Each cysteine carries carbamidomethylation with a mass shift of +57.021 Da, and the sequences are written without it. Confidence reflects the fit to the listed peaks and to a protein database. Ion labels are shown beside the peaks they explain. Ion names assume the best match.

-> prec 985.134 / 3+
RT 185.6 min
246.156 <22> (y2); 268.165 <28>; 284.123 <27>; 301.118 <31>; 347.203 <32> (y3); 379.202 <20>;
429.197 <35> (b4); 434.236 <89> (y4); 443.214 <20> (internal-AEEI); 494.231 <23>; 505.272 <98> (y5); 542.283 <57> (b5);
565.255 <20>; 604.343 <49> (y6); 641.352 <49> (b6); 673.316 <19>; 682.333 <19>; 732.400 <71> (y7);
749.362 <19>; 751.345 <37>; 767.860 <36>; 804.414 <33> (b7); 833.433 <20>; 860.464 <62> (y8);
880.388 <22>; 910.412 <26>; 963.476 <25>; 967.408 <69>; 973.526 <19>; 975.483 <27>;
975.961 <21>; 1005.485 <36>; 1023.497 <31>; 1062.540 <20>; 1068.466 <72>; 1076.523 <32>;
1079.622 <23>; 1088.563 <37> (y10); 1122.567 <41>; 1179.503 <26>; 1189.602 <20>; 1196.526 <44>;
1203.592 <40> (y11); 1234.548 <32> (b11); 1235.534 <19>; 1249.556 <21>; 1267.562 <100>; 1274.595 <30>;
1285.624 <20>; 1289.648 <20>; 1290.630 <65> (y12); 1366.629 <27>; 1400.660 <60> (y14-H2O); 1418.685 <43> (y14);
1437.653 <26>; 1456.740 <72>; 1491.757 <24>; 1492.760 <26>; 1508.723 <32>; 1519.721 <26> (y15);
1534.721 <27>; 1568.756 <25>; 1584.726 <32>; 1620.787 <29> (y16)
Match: VAEEIVYGEDEVTTGASN[+0.9840]DLQQVASTAR (0.99)
Formula: C123H197N33O51; Monoisotopic mass: 2952.3836 Da; Matched intensity: 41%; Bond coverage: 18 of 27; Precursor neutral mass: 2952.380 Da

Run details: Protein cleavage by trypsin. Precursors were fragmented using HCD; instrument: Q Exactive.